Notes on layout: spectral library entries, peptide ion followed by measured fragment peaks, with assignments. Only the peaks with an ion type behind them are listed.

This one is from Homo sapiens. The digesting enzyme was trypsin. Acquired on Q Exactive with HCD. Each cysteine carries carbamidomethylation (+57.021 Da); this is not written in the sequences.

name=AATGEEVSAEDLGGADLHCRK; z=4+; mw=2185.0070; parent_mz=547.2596
m/z,Relative,Annotation
1126.580,3,y10
1060.443,3,b11
1013.495,23,y9
996.472,2,y9-NH3
956.473,8,y8
899.453,4,y7
828.412,12,y6
814.396,4,y15 2+
798.362,5,b9-H2O
764.862,21,y14 2+
756.358,5,y14-H2O 2+ 13C
755.857,4,y14-H2O 2+
745.336,3,b8
727.326,8,b8-H2O
721.346,14,y13 2+
713.388,22,y5
685.828,19,y12 2+
676.823,13,y12-H2O 2+
658.305,6,b7
640.294,11,b7-H2O
621.307,35,y11 2+
612.793,5,y11-NH3 2+
612.303,6,y11-H2O 2+
600.304,26,y4
583.282,3,y4-NH3
563.794,37,y10 2+
559.235,12,b6
541.224,15,b6-H2O
507.252,100,y9 2+
498.244,6,y9-H2O 2+
478.741,20,y8 2+
463.245,20,y3
450.231,6,y7 2+
446.219,3,y3-NH3
430.194,5,b5
417.162,10,int(TGEE)
414.710,7,y6 2+
412.183,7,b5-H2O
403.146,9,int(SAED)
359.156,3,int(ATGE)
358.161,3,int(EEV)
357.198,14,y5 2+
340.150,4,int(EEV-H2O)
316.114,20,int(GEE)
303.214,6,y2
301.115,11,int(GGAD)
300.655,7,y4 2+
298.102,4,int(GEE-H2O)
288.119,14,int(TGE)
283.140,3,b4-H2O
270.108,5,int(TGE-H2O)
259.092,7,int(EE)
245.077,11,int(ED)
244.130,4,b3
244.093,3,int(GAD)
241.082,4,int(EE-H2O)
229.118,6,int(EV)
227.066,7,int(ED-H2O)
201.123,21,int(EV-CO)
201.087,11,int(AE)
187.071,10,int(GE)
186.087,4,int(GGA)
173.092,7,int(AT)
159.077,18,int(TG)
Posterior probability: 0.99

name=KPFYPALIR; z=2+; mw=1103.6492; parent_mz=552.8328
m/z,Relative,Annotation
976.562,30,y8
879.509,24,y7
817.461,2,b7
732.440,28,y6
569.377,46,y5
544.323,12,parent-NH3 2+
543.827,11,parent-H2O 2+
536.287,4,b4
518.277,2,b4-H2O
508.292,1,a4
488.784,11,y8 2+
472.327,3,y4
408.192,8,int(PFY)
373.223,3,b3
366.723,2,y6 2+
355.213,12,b3-H2O
288.203,2,y2
285.193,3,y5 2+
282.181,3,int(PAL)
271.176,2,y2-NH3
245.129,29,int(PF)
226.155,13,b2
217.134,25,int(PF-CO)
209.128,7,b2-NH3
208.144,4,b2-H2O
175.119,16,y1
169.097,2,int(PA)
158.093,1,y1-NH3
141.102,2,int(PA-CO)
136.076,7,Imm-Y
120.081,18,Imm-F
101.108,7,a1
86.098,23,Imm-L/I
84.082,100,Imm-K-NH3
Posterior probability: 0.99

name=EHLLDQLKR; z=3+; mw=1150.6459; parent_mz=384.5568
m/z,Relative,Annotation
772.468,6,y6
659.383,30,y5
642.359,5,y5-NH3
590.292,5,b5-H2O
544.357,12,y4
527.328,4,y4-NH3
493.280,3,b4
479.264,3,int(HLLD)
475.266,5,b4-H2O
443.280,8,y7 2+
416.298,32,y3
386.737,24,y6 2+
380.192,14,b3
378.552,13,parent-H2O 3+
378.226,2,y6-NH3 2+
377.735,2,y6-H2O 2+
362.182,28,b3-H2O
357.178,2,int(LDQ)
341.542,20,y8 3+
330.195,23,y5 2+
321.681,5,y5-NH3 2+
303.214,20,y2
286.187,4,y2-NH3
272.683,6,y4 2+
267.108,25,b2
264.168,32,y4-NH3 2+
251.150,8,int(HL)
249.098,72,b2-H2O
244.092,6,int(DQ)
242.187,3,int(LK)
239.115,3,a2
229.117,4,int(LD)
227.175,6,int(LL)
223.155,6,int(HL-CO)
208.653,5,y3 2+
201.123,38,int(LD-CO)
199.180,28,int(LL-CO)
175.119,38,y1
158.093,2,y1-NH3
143.597,4,y2-NH3 2+
112.088,4,Imm-R-NH3
110.072,38,Imm-H
102.056,7,a1
101.072,7,Imm-Q
88.040,6,Imm-D
86.098,100,Imm-L/I
84.082,17,Imm-K-NH3
84.046,30,Imm-E-H2O
Posterior probability: 0.99